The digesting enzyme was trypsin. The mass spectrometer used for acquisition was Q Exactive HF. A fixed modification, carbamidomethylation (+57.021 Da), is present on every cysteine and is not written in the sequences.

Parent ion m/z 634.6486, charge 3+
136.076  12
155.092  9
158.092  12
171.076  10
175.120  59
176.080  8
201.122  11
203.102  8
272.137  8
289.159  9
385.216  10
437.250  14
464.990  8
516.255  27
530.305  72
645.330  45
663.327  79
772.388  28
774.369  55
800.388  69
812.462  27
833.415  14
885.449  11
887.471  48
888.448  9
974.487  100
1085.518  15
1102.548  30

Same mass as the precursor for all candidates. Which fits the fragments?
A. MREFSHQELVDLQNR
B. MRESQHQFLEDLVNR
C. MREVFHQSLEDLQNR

Choice C, MREVFHQSLEDLQNR.

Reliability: 99%
Peak labels: y1 = 175.120 | y2 = 289.159 | y4 = 530.305 | y5 = 645.330 | y6 = 774.369 | y7 = 887.471 | y8 = 974.487 | y9 = 1102.548 | b4 = 516.255 | b5 = 663.327 | b6 = 800.388 | y1-NH3 = 158.092 | y2-NH3 = 272.137 | y9-NH3 = 1085.518 | a6 = 772.388 | int. SL = 201.122
Further peaks fit a co-eluting peptide: RIDAVYDVYR [z=2] - b3 = 385.216 | y3 = 437.250 | b7 = 833.415 | y7 = 885.449